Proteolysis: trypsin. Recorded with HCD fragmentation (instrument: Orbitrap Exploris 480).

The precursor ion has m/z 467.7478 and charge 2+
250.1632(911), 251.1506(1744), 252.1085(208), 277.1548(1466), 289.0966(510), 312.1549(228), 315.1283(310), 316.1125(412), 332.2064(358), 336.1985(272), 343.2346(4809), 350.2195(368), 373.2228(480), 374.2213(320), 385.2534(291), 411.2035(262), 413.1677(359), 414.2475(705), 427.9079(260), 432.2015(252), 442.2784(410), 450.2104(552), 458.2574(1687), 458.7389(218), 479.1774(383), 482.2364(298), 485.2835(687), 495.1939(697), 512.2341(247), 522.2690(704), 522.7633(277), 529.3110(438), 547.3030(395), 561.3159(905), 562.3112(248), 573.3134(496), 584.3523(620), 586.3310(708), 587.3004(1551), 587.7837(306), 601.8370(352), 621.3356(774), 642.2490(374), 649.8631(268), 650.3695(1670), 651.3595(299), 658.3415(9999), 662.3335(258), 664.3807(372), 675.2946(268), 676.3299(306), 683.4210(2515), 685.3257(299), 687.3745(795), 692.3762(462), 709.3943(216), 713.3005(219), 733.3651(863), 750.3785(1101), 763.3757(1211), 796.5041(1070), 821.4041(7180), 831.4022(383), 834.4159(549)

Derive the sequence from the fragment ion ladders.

Since the precursor at m/z 467.7478 has charge 2+, its neutral mass is 933.481 Da.

y series, C-terminal end first, starting from the mass of water plus a proton (19.018):
y? 343.2346: +324.2168 = a gap, not read here
y? 458.2574: +115.0228 = D
y? 587.3004: +129.0430 = E
y? 658.3415: +71.0411 = A
y? 821.4041: +163.0626 = Y
Interval from the last y ion to the full peptide (MH+): 113.08 = L/I

The steps fix LYAED<gap 324.2168>, where a mass stands for residues that they leave open. Any L could be I.

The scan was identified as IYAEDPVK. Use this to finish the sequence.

PVK accounts for the 324.2168 gap (calc. 324.216).
Its calculated mass is 933.481 Da, and the precursor gives 933.481.

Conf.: 99%
Explained peaks: [(277.1548, "b2"), (312.1549, "internal-DPV"), (316.1125, "internal-AED"), (343.2346, "y3"), (411.2035, "y7(2+)"), (413.1677, "internal-AEDP"), (458.2574, "y4"), (458.7389, "precursor-18(2+)"), (479.1774, "internal-YAED"), (587.3004, "y5"), (658.3415, "y6"), (821.4041, "y7")]
Likely interfering peptide: HLVVPVNR, charge 2, m/z 467.29; its peaks: b2 251.1506, b3 350.2195, y4 485.2835, y5 584.3523, y6 683.4210, y7 796.5041